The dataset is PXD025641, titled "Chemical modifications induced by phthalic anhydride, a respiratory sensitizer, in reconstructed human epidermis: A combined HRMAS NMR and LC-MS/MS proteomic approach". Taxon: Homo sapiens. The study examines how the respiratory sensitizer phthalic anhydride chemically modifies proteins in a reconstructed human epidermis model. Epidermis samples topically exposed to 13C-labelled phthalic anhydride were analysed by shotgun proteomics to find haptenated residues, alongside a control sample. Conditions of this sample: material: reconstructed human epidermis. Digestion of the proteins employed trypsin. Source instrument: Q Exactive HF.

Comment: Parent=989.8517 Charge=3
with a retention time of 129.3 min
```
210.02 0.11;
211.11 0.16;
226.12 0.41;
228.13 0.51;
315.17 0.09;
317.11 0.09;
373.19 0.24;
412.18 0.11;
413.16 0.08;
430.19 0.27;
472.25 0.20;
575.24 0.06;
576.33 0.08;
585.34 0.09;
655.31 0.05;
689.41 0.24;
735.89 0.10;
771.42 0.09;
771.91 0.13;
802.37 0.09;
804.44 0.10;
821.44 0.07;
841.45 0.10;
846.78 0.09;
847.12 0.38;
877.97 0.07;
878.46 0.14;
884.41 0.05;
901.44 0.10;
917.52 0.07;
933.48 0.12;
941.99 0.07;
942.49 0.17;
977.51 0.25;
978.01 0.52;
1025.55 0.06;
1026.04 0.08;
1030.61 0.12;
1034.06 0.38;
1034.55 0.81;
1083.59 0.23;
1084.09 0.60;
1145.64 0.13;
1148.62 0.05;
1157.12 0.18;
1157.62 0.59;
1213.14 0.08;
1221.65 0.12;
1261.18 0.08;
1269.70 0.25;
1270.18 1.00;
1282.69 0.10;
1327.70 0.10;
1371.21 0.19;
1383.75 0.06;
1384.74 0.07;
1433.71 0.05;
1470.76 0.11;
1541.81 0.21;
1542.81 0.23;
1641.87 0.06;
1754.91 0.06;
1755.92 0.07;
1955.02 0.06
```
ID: LNSDPQFVLAQNVGTTHDLLDIC(cam)LKR - firm
PTMs: carbamidomethylation on C23
Calculated mass: 2966.5284 Da
Precursor error: +1.6 ppm
Matched intensity: 58%
Bonds covered: 18 of 25
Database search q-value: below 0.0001
Protein match: Bleomycin hydrolase (BLMH, Q13867)
Residues: 18-43
Protein's organism: Homo sapiens
Order taken from the database: L1-N2, P5-Q6, N12-V13, G14-T15, C23-R26
Peak labels:
- y4, 576.33
- y5, 689.41
- y6, 804.44
- y7, 917.52
- y8, 1030.61
- y9, 1145.64
- y10, 1282.69
- y11, 1383.75
- y13, 1541.81
- y13++, 771.42
- y15, 1754.91
- y15++, 877.97
- y16++, 941.99
- y17++, 977.51
- y18++, 1034.06
- y19++, 1083.59
- y20++, 1157.12
- b2, 228.13
- b3, 315.17
- b4, 430.19
- b6, 655.31
- b7, 802.37
- b8, 901.44
- y16-NH3++, 933.48
- y18-NH3++, 1025.55
- y20-NH3++, 1148.62
- b2-NH3, 211.11
- b4-H2O, 412.18
- b4-NH3, 413.16
- b8-NH3, 884.41
- internal NSD, 317.11
- internal PQF, 373.19
- internal PQFV, 472.25
- internal PQFVL, 585.34
- y15++ isotope, 878.46
- y17++ isotope, 978.01
- y18-NH3++ isotope, 1026.04
- y18++ isotope, 1034.55
- y11 isotope, 1384.74
- y13 isotope, 1542.81
- y15 isotope, 1755.92